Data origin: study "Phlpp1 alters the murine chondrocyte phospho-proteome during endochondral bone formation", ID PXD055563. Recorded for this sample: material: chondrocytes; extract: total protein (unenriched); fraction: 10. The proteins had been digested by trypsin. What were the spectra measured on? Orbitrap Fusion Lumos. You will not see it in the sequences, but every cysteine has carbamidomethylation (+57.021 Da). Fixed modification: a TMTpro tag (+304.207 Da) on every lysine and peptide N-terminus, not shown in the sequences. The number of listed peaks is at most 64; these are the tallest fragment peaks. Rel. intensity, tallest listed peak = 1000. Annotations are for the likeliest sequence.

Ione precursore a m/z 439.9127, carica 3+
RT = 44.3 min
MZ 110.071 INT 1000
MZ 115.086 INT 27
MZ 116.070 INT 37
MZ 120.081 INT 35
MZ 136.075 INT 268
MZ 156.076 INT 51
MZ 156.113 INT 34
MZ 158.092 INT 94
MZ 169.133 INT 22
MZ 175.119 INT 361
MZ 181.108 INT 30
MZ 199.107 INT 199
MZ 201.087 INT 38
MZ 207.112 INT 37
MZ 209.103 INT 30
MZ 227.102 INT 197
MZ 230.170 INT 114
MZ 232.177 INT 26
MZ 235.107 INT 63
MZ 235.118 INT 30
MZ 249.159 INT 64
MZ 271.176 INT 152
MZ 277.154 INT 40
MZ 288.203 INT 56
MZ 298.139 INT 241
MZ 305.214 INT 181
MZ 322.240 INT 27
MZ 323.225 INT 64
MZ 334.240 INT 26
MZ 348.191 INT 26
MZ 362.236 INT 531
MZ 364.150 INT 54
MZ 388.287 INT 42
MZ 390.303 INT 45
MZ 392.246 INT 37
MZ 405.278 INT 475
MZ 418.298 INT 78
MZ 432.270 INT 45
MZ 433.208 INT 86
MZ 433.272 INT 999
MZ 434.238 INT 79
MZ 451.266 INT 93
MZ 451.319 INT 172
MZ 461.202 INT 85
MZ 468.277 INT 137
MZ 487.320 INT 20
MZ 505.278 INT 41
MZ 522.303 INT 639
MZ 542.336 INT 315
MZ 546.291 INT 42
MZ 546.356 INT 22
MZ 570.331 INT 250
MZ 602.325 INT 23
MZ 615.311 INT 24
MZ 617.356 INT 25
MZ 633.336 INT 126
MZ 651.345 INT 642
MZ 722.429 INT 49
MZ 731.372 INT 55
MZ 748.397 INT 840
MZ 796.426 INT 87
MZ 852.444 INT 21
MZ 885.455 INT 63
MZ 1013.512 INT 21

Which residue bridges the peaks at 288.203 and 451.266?
A residue mass of 163.063, that of tyrosine (Y), matches the observed gap of 163.063.

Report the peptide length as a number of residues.
9 amino acid residues.

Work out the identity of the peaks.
{"y1": 175.119, "y2": 288.203, "y3": 451.266, "y4": 522.303, "y5": 651.345, "y6": 748.397, "y7": 885.455, "b1": 362.236, "b2": 433.272, "b3": 570.331, "b5": 796.426, "b6^2": 434.238, "y1-NH3": 158.092, "y2-NH3": 271.176, "y4-NH3": 505.278, "y5-H2O": 633.336, "y6-NH3": 731.372, "a1": 334.240, "a2": 405.278, "a3": 542.336, "internal-AH-CO": 181.108, "internal-PE-CO": 199.107, "internal-EA": 201.087, "internal-AY-CO": 207.112, "internal-AH": 209.103, "internal-PE": 227.102, "internal-AY": 235.107, "internal-HP": 235.118, "internal-YL-CO": 249.159, "internal-YL": 277.154, "internal-PEA": 298.139, "internal-AYL": 348.191, "internal-EAY": 364.150, "internal-PEAY": 461.202, "imm H": 110.071, "imm Y": 136.075, "tag ion": 305.214}

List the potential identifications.
GAHPEAYLR (prob. 99%)